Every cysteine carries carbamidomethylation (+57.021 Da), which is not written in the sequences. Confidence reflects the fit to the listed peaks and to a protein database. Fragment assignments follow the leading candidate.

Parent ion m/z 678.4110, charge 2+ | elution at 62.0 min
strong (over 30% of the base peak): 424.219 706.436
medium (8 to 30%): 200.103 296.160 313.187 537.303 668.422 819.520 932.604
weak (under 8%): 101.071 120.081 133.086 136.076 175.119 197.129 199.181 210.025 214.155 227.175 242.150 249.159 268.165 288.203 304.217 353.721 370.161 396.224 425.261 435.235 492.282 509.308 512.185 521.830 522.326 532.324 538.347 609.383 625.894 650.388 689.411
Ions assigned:
175.119  y1
288.203  y2
425.261  y3
538.347  y4
609.383  y5
706.436  y6
353.721  y6²⁺
819.520  y7
932.604  y8
296.160  b3
424.219  b4
537.303  b5
650.388  b6
689.411  y6-NH3
522.326  y9-NH3²⁺
197.129  a2
268.165  a3
396.224  a4
509.308  a5
199.181  int(LL-CO)
200.103  int(AQ)
214.155  int(QL-CO)
227.175  int(LL)
242.150  int(QL)
313.187  int(IAQ)
532.324  int(PAIHI)
101.071  Q immonium
Matches:
#1 [Gln->pyro-Glu]-QIAQLLPAIHIR (confidence 99%)
Modifications: cyclisation to pyroglutamate on the N-terminus
Chemical formula: C63H106N18O15
Calculated mass: 1354.8085 Da
Precursor mass error: -0.8 ppm
Intensity explained: 89%
From protein: gluconokinase (slr0207, Q55779)
Species: Synechocystis sp.

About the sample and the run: Sampled organism(s): Synechocystis sp. PCC 6803 substr. GT-I. Conditions of this sample: strain: PCC 6803 substrain GT-I; material: cells; medium: BG-11; setting: turbidostat photobioreactor, artificial day-night light regime, 7% CO2. Proteins were digested with trypsin. Which instrument and fragmentation? Q Exactive HF and HCD.